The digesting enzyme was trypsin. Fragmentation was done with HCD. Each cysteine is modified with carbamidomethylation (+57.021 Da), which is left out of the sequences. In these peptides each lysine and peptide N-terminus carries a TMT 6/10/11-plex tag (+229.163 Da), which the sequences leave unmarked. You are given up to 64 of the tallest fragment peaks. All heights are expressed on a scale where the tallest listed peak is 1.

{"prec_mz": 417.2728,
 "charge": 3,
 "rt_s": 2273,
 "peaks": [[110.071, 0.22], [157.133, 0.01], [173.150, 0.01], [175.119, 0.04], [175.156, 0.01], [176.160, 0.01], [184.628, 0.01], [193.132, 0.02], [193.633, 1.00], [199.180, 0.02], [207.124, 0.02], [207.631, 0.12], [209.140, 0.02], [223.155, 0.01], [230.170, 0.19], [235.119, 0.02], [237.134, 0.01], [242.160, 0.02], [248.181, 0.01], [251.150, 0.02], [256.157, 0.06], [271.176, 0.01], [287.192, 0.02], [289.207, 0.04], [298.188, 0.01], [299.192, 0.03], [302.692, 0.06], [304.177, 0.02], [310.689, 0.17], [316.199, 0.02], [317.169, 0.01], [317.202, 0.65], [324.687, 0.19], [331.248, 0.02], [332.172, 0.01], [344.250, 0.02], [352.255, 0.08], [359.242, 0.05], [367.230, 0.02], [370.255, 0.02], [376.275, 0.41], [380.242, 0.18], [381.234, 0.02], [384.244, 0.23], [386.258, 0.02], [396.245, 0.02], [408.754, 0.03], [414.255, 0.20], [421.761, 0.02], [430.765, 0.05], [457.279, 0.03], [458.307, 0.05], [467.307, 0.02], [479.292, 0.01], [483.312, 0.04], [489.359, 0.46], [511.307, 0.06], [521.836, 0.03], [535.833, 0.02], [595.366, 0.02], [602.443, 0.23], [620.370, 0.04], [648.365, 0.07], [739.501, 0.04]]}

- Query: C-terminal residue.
  Lysine, i.e. K.

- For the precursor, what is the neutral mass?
  Neutral mass = 3 × (m/z − 1.00728) = 1248.797 Da.

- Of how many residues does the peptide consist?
  7 residues in total.

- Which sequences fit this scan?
  SPPHLIK (95%)

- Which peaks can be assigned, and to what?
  [(110.071, "imm. H"), (207.124, "int PH-CO"), (223.155, "int HL-CO"), (230.170, "intact tag"), (235.119, "int PH"), (251.150, "int HL"), (289.207, "a1"), (317.202, "b1"), (324.687, "b4(2+)"), (332.172, "int PPH"), (370.255, "y4(2+)"), (376.275, "y1"), (386.258, "a2"), (396.245, "b2-H2O"), (414.255, "b2"), (467.307, "y6(2+)"), (483.312, "a3"), (489.359, "y2"), (511.307, "b3"), (602.443, "y3"), (620.370, "a4"), (648.365, "b4"), (739.501, "y4")]

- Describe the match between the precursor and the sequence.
  Computed m/z 417.2726, giving +0.5 ppm error.

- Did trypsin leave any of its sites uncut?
  No.